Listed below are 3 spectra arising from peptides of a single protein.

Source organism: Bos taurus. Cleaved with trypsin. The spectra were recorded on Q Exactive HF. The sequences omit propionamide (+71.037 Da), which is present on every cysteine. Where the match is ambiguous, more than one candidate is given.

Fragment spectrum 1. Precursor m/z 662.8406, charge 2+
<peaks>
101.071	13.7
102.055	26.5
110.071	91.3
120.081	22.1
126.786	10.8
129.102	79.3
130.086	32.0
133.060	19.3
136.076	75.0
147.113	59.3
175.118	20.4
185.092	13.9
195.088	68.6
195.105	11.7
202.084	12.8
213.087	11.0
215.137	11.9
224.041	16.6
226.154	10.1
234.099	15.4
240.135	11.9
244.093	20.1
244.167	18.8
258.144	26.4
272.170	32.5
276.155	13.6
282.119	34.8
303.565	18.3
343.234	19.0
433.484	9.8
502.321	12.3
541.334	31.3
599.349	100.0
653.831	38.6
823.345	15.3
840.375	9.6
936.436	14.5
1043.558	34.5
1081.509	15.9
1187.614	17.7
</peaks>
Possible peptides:
1. HGSPITDDLLEK: 99%
Peak assignments:
<peaks>
101.071	13.7 n/a
102.055	26.5 imm. E
110.071	91.3 imm. H
120.081	22.1 n/a
126.786	10.8 n/a
129.102	79.3 y1-H2O
130.086	32.0 y1-NH3
133.060	19.3 n/a
136.076	75.0 n/a
147.113	59.3 y1
175.118	20.4 n/a
185.092	13.9 int SP
195.088	68.6 b2
195.105	11.7 n/a
202.084	12.8 n/a
213.087	11.0 n/a
215.137	11.9 int IT
224.041	16.6 n/a
226.154	10.1 n/a
234.099	15.4 n/a
240.135	11.9 n/a
244.093	20.1 n/a
244.167	18.8 n/a
258.144	26.4 y2-H2O
272.170	32.5 n/a
276.155	13.6 y2
282.119	34.8 b3
303.565	18.3 n/a
343.234	19.0 n/a
433.484	9.8 n/a
502.321	12.3 y4
541.334	31.3 n/a
599.349	100.0 n/a
653.831	38.6 precursor-H2O^2
823.345	15.3 n/a
840.375	9.6 n/a
936.436	14.5 b9
1043.558	34.5 y9
1081.509	15.9 n/a
1187.614	17.7 y11
</peaks>

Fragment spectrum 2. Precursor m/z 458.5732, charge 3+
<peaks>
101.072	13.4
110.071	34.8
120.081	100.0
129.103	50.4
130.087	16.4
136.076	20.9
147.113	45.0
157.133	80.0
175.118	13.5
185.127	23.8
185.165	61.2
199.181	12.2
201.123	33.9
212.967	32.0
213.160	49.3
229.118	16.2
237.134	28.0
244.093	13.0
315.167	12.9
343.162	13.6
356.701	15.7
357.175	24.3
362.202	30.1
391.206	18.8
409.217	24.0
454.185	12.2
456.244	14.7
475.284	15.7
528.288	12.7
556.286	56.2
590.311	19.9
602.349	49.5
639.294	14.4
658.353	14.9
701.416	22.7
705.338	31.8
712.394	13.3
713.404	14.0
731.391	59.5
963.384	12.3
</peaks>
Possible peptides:
1. HVTAFLDDLSQK: 99%
Peak assignments:
<peaks>
101.072	13.4 imm. Q
110.071	34.8 imm. H
120.081	100.0 imm. F
129.103	50.4 y1-H2O
130.087	16.4 y1-NH3
136.076	20.9 n/a
147.113	45.0 y1
157.133	80.0 n/a
175.118	13.5 n/a
185.127	23.8 n/a
185.165	61.2 n/a
199.181	12.2 n/a
201.123	33.9 n/a
212.967	32.0 n/a
213.160	49.3 n/a
229.118	16.2 n/a
237.134	28.0 b2
244.093	13.0 n/a
315.167	12.9 n/a
343.162	13.6 n/a
356.701	15.7 n/a
357.175	24.3 n/a
362.202	30.1 y3
391.206	18.8 b4-H2O
409.217	24.0 b4
454.185	12.2 n/a
456.244	14.7 n/a
475.284	15.7 y4
528.288	12.7 a5
556.286	56.2 b5
590.311	19.9 y5
602.349	49.5 n/a
639.294	14.4 n/a
658.353	14.9 n/a
701.416	22.7 n/a
705.338	31.8 y6
712.394	13.3 n/a
713.404	14.0 n/a
731.391	59.5 n/a
963.384	12.3 n/a
</peaks>

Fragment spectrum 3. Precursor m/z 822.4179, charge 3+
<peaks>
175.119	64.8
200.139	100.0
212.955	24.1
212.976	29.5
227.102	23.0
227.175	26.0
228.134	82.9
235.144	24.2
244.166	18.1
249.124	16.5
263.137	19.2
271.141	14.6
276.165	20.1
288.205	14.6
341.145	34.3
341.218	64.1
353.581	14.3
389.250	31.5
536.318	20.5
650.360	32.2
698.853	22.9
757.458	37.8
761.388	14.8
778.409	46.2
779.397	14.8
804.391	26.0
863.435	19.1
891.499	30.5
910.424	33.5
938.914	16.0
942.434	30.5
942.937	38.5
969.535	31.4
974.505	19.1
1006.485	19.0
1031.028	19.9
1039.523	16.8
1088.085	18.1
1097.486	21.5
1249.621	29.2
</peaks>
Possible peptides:
1. NLILKPGGSLDGM(+15.99)DM(+15.99)LQNFLTR: 90%
Peak assignments:
<peaks>
175.119	64.8 y1
200.139	100.0 a2
212.955	24.1 n/a
212.976	29.5 n/a
227.102	23.0 n/a
227.175	26.0 int LI
228.134	82.9 b2
235.144	24.2 n/a
244.166	18.1 n/a
249.124	16.5 n/a
263.137	19.2 n/a
271.141	14.6 n/a
276.165	20.1 y2
288.205	14.6 n/a
341.145	34.3 n/a
341.218	64.1 b3
353.581	14.3 n/a
389.250	31.5 y3
536.318	20.5 y4
650.360	32.2 y5
698.853	22.9 n/a
757.458	37.8 n/a
761.388	14.8 y6-NH3
778.409	46.2 n/a
779.397	14.8 n/a
804.391	26.0 n/a
863.435	19.1 n/a
891.499	30.5 y7
910.424	33.5 n/a
938.914	16.0 n/a
942.434	30.5 y17^2
942.937	38.5 y17^2 iso1
969.535	31.4 n/a
974.505	19.1 n/a
1006.485	19.0 y18^2
1031.028	19.9 n/a
1039.523	16.8 n/a
1088.085	18.1 n/a
1097.486	21.5 n/a
1249.621	29.2 n/a
</peaks>

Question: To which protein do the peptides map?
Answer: Neurolysin, mitochondrial (NLN, A2VDQ5).

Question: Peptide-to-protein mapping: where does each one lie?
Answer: HVTAFLDDLSQK (314-325), HGSPITDDLLEK (551-562), NLILKPGGSLDGMDMLQNFLTR (667-688).

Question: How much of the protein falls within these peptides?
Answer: Coverage = 46/704 residues = 7%.